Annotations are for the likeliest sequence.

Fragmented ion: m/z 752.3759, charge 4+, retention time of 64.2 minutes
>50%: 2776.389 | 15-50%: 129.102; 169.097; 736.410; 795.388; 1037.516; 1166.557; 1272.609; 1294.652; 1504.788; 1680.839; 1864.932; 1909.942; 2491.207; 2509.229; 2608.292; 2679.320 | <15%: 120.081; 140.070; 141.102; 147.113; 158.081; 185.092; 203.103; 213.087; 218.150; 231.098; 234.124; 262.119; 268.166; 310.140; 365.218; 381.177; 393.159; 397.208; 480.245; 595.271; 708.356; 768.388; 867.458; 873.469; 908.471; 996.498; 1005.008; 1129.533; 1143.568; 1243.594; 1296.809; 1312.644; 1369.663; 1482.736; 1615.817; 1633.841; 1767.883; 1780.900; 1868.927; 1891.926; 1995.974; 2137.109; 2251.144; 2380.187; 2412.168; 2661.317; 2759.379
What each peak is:
| m/z | ion |
|---|---|
| 147.11 | y1 |
| 218.15 | y2 |
| 365.22 | y3 |
| 480.25 | y4 |
| 595.27 | y5 |
| 708.36 | y6 |
| 795.39 | y7 |
| 908.47 | y8 |
| 1037.52 | y9 |
| 1166.56 | y10 |
| 1294.65 | y11 |
| 1504.79 | y13 |
| 1633.84 | y14 |
| 1780.90 | y15 |
| 1909.94 | y16 |
| 1005.01 | y17^2 |
| 2137.11 | y18 |
| 2251.14 | y19 |
| 2380.19 | y20 |
| 2509.23 | y21 |
| 2608.29 | y22 |
| 2679.32 | y23 |
| 2776.39 | y24 |
| 231.10 | b2 |
| 129.10 | y1-18 |
| 1615.82 | y14-18 |
| 1891.93 | y16-18 |
| 996.50 | y17-17^2 |
| 2491.21 | y21-18 |
| 2661.32 | y23-18 |
| 2759.38 | y24-17 |
| 213.09 | b2-18 |
| 310.14 | b3-18 |
| 381.18 | b4-18 |
| 1312.64 | b23-18^2 |
| 203.10 | a2 |
| 141.10 | PA-28 internal |
| 169.10 | PA internal |
| 268.17 | PAV internal |
| 397.21 | PAVE internal |
| 120.08 | imm(F) |
Top candidate: ETPAVEENKVEFEPIKEEISIDDFAK
Estimated confidence: firm, 99%
Lower-ranked matches: none in contention
Elemental formula: C134H208N30O48 | Calculated monoisotopic mass: 3005.4757 Da | Intensity explained: 73% | Bonds covered: 23 of 25 | Neutral mass: 3005.474 Da | Order not fixed by the main ion series: E1-T2, P14-I15
Looks chimeric with: NFMPSPGTIEFYHPPGGPGVR, charge 3, m/z 753.03; its peaks: b2 262.12, b3 393.16, y8 736.41, y9 873.47, y16 1680.84, y17 1767.88, y18 1864.93, y19 1995.97

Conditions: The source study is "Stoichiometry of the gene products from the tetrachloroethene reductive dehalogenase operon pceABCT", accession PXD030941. Peptides were generated by digestion with trypsin. The mass spectrometer used for acquisition was Orbitrap Exploris 480.